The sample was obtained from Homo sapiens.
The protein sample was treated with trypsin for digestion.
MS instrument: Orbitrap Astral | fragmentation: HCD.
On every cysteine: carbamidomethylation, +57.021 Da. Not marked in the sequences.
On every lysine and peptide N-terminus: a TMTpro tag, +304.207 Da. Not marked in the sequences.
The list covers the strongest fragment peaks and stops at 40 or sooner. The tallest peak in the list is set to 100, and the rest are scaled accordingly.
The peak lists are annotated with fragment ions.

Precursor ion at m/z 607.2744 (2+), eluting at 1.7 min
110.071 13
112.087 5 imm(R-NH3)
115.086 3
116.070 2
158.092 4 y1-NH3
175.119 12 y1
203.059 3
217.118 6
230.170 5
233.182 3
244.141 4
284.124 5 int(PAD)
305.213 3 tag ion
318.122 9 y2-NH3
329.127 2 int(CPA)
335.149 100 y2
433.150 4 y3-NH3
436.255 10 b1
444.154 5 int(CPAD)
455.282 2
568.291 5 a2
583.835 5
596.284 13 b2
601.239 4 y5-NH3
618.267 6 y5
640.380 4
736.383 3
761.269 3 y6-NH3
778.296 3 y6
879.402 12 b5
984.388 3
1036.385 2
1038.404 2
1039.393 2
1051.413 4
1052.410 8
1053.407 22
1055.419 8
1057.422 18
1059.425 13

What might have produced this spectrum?
MCPADCR
Match confidence: 95%

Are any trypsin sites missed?
The peptide contains none.

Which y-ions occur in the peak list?
y1, y2, y5 and y6.

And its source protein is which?
Tenascin-X (TNXB, P22105), residues 651 to 657.

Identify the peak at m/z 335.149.
m/z 335.149 is due to y2, that is, the last 2 residues (CR), charge 1+.